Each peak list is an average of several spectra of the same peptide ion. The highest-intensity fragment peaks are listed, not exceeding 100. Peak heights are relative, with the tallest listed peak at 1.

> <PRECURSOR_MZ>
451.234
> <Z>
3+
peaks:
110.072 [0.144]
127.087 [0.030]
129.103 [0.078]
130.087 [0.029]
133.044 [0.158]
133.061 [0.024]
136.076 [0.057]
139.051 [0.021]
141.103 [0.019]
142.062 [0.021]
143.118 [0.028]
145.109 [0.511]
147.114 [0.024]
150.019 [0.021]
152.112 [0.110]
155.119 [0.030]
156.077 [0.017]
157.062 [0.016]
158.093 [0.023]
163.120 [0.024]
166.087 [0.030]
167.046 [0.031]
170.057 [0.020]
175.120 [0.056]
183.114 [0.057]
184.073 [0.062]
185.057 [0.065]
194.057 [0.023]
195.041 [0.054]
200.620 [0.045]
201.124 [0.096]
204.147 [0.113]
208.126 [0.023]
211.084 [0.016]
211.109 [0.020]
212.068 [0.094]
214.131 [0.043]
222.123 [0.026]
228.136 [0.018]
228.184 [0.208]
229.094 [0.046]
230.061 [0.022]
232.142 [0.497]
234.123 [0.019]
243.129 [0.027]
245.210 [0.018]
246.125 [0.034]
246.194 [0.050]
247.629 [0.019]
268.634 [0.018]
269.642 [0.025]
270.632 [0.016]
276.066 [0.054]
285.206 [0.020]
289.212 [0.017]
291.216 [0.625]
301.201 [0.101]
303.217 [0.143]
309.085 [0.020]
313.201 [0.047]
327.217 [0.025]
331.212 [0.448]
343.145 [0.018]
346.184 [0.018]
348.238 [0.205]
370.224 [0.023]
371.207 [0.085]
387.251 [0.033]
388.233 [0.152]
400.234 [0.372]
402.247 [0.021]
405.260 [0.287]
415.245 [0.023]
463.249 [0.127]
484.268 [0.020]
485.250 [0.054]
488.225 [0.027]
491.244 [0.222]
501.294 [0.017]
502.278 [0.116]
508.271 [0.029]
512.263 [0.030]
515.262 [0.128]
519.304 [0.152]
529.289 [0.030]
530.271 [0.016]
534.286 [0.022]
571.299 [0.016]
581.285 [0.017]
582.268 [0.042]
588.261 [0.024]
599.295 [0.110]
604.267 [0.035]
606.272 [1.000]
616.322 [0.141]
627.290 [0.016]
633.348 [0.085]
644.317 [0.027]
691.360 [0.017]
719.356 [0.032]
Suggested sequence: (itraq4)-SVC(cam)DINNNK(itraq4) (almost certain)
Molecular formula: C49[13C]6H94N16[15N]2O19S
Calculated mass: 1350.6805 Da
Share of listed intensity explained: 59%
Cleavages seen: 8 of 8
Order not shown by the fragments: none
Ion assignments:
b4+ 606.272
y1+ 291.216
whole tag 145.109
b1+ 232.142
b2+ 331.212
y2+ 405.260
b3+ 491.244
imm. C(cam) 133.044
y2-NH3+ 388.233
y3+ 519.304
a2+ 303.217
y4-NH3+ 616.322
a3+ 463.249
y3-NH3+ 502.278
a1+ 204.147
y4+ 633.348
int C(cam)D 276.066
b2-H2O+ 313.201
int NN 229.094
y2-H2O+ 387.251
b5+ 719.356
int VC(cam)DI 488.225
b4-H2O+ 588.261
int IN 228.136
a5+ 691.360
y3-H2O+ 501.294

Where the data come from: Species: Plasmodium falciparum. Fragmentation by HCD.